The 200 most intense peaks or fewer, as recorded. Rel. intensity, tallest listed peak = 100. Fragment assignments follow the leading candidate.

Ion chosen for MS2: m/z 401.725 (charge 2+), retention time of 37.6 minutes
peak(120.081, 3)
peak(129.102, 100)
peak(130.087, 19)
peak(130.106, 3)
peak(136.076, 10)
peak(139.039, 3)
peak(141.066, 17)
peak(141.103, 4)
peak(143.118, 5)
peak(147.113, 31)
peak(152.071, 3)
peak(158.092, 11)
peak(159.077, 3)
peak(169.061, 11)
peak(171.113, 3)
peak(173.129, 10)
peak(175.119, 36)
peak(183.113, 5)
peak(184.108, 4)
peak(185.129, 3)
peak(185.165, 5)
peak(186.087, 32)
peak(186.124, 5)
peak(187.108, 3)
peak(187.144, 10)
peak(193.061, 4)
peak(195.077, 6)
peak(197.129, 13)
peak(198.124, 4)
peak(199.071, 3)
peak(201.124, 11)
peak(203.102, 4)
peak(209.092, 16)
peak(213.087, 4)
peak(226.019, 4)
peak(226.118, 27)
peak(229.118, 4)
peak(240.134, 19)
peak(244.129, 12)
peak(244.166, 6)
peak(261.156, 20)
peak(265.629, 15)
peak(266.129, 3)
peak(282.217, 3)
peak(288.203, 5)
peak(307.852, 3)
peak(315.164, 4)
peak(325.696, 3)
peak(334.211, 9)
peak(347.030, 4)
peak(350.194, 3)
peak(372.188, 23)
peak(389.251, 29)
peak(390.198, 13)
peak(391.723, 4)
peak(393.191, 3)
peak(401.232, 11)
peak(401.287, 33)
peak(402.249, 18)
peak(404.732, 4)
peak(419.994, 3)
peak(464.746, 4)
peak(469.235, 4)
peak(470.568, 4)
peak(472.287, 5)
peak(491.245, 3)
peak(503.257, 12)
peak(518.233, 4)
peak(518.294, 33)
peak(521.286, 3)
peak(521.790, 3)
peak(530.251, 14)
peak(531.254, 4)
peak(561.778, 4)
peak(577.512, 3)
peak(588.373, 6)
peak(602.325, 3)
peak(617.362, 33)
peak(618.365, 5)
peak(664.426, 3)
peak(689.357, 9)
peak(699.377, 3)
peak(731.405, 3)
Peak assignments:
147.113 y1 +K
261.156 y2 +N
389.251 y3 +K
617.362 y5 +LD
731.405 y6 +N
186.087 b2 +AN
129.102 y1-18
130.087 y1-17
244.129 y2-17
169.061 b2-17
158.092 a2
130.106 y1-18 13C
618.365 y5 13C
Assignment: ANLDKNK 0.95
Modified residues: none; Formula: C33H59N11O12; Theoretical neutral mass: 801.4345 Da; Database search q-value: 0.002; From protein: Myosin-11 (MYH11, P35749); Location: 1220-1226; Protein's organism: Homo sapiens; Measured neutral mass: 801.435 Da

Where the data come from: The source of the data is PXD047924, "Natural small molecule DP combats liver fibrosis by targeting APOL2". Sample from Homo sapiens. Proteins were digested with trypsin. Spectra were recorded on Q Exactive using HCD fragmentation.